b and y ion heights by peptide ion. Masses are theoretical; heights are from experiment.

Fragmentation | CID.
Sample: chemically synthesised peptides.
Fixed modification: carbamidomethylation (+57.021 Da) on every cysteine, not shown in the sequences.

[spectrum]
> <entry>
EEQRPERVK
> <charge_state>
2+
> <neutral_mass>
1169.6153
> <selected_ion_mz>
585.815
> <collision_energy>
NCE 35
385.177	3 [b(6)^2+]
392.743	36 [y(6)^2+]
402.282	10 [y(3)]
456.772	100 [y(7)^2+]
463.228	23 [b(7)^2+]
512.762	40 [b(8)^2+]
521.294	16 [y(8)^2+]
531.325	1 [y(4)]
543.252	11 [b(4)]
628.378	21 [y(5)]
769.348	11 [b(6)]
925.449	1 [b(7)]

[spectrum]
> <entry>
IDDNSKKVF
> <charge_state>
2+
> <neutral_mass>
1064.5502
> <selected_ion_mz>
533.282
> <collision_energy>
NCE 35
166.086	10 [y(1)]
229.118	11 [b(2)]
265.155	11 [y(2)]
337.161	5 [b(6)^2+]
344.145	6 [b(3)]
361.713	13 [y(6)^2+]
393.250	12 [y(3)]
401.209	4 [b(7)^2+]
419.227	87 [y(7)^2+]
450.743	100 [b(8)^2+]
458.188	4 [b(4)]
476.740	40 [y(8)^2+]
521.345	12 [y(4)]
545.220	2 [b(5)]
608.377	6 [y(5)]
673.315	12 [b(6)]
722.420	12 [y(6)]
801.410	23 [b(7)]
837.446	15 [y(7)]
900.479	13 [b(8)]
952.473	5 [y(8)]

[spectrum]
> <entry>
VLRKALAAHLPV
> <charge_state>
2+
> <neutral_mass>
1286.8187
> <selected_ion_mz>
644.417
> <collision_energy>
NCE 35
215.139	5 [y(2)]
328.223	1 [y(3)]
480.809	3 [b(9)^2+]
537.351	100 [b(10)^2+]
585.877	6 [b(11)^2+]
594.882	2 [y(11)^2+]
681.477	1 [b(6)]
752.514	1 [b(7)]
823.551	2 [b(8)]
960.610	3 [b(9)]
1073.694	19 [b(10)]